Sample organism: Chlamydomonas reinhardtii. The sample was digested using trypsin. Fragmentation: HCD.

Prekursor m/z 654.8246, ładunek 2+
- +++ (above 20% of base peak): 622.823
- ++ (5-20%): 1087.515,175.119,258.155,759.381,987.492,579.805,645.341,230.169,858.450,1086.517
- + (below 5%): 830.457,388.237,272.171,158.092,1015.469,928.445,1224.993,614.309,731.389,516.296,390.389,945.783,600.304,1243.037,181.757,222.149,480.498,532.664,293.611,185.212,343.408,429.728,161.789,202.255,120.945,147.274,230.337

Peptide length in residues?
Length: 9 residues.

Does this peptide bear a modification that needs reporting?
Yes, list a TMT 6/10/11-plex tag on the N-terminus and oxidation on M8.

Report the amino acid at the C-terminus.
Arginine, written R.

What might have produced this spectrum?
[+229.1629]-SAQENVEM[+15.9949]R (almost certain)

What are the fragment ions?
158.092: y1-NH3+ | 175.119: y1+ | 230.169: cleaved tag | 258.155: y2-CH4SO+ | 388.237: b2+ | 516.296: b3+ | 600.304: y5-CH4SO+ | 622.823: p-CH4SO++ | 645.341: b4+ | 731.389: a5+ | 759.381: b5+ | 830.457: a6+ | 858.450: b6+ | 928.445: y8-CH4SO+ | 987.492: b7+

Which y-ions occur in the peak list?
y1.

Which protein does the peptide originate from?
Uncharacterized protein (CHLRE_14g618300v5, A0A2K3CXT5), residues 171 to 179.

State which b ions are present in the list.
b2, b3, b4, b5, b6 and b7.

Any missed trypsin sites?
None present.